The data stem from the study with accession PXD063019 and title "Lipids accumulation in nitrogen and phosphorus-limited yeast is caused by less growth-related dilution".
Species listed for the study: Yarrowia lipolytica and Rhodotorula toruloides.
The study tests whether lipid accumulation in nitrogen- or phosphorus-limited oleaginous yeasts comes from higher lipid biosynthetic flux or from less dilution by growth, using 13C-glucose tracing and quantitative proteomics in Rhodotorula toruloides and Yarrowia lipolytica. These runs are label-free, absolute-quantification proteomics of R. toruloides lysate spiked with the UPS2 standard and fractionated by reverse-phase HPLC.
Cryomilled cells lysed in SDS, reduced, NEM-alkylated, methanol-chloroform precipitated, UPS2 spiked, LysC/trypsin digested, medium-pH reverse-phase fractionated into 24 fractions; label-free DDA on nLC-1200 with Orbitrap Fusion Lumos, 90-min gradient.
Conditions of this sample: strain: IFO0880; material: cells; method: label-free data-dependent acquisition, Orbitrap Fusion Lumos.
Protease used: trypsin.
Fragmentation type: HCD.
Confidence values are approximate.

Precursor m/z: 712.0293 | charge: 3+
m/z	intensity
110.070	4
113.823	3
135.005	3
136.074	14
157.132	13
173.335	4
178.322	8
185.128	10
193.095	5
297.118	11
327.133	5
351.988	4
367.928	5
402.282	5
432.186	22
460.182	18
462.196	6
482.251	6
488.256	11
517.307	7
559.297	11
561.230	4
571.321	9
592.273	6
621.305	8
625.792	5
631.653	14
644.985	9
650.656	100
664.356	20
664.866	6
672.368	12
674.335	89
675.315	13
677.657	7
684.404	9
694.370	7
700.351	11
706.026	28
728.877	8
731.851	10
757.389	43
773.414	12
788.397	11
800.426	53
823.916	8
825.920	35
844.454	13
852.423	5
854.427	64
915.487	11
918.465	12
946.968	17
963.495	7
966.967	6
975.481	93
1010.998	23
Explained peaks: imm(H) (110.070), a2 (157.132), b2 (185.128), y5 (488.256), y6 (559.297), y11²⁺ (571.321), b7 (621.305), y19³⁺ (631.653), y20³⁺ (650.656), y13²⁺ (664.356), y21³⁺ (674.335), b14²⁺ (675.315), precursor-H2O³⁺ (706.026), y14²⁺ (728.877), b15²⁺ (731.851), y15²⁺ (757.389), b16²⁺ (788.397), b17²⁺ (823.916), y16²⁺ (825.920), b18²⁺ (852.423), y17²⁺ (854.427), y18²⁺ (918.465), y19²⁺ (946.968), y20-NH3²⁺ (966.967), y20²⁺ (975.481), y21²⁺ (1010.998)
Proposed peptide: LAGGQGHGEGEREALLAGQAGR (very strong, 99%)
Molecular formula: C87H144N32O31; Calculated mass: 2133.0675 Da; Mass error: -0.7 ppm; Intensity explained: 69%; Bonds covered: 15 of 21; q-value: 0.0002; Precursor neutral mass: 2133.066 Da; Residues the ladder does not order: G10-E11, R12-A14, Q19-R22